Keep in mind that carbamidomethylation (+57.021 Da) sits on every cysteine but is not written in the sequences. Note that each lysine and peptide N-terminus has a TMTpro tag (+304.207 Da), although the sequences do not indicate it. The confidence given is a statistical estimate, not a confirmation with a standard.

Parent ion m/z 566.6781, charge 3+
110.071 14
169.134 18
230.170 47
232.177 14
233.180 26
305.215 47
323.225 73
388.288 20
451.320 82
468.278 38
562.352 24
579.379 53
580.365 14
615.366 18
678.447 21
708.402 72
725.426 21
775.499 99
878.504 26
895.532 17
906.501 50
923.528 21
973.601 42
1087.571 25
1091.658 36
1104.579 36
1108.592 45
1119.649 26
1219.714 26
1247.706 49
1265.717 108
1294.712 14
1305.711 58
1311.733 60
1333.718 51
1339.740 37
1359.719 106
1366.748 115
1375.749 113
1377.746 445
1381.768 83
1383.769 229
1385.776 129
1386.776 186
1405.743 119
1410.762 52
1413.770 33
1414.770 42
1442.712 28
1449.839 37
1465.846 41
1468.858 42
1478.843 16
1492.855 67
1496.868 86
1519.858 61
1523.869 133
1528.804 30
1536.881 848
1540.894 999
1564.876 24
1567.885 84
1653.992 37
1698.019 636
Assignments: 305.215 [tag ion] | 451.320 [y1] | 468.278 [b1] | 562.352 [y2-NH3] | 579.379 [y2] | 678.447 [y3] | 708.402 [b3-NH3] | 725.426 [b3] | 775.499 [y4] | 895.532 [a5] | 906.501 [b5-NH3] | 923.528 [b5] | 973.601 [y6] | 1091.658 [a7] | 1119.649 [b7] | 1219.714 [a8] | 1247.706 [b8] | 1698.019 [precursor]
Suggested sequence: YTRPTPVQK 0.90
Formula: C65[13C]14H130N16[15N]4O20
Theoretical neutral mass: 1697.0121 Da
Precursor error: +0.2 ppm
Share of listed intensity explained: 22%
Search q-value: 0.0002

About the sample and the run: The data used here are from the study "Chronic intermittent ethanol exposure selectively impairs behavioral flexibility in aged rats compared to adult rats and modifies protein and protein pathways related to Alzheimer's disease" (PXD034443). Sample organism: Rattus norvegicus. Sample details: material: hippocampus; time: aged (70 weeks old at start); tmt mix: ethanol gavage and water gavage rats; fraction: 12. Proteins were proteolysed with trypsin. The instrument in this experiment was Q Exactive HF.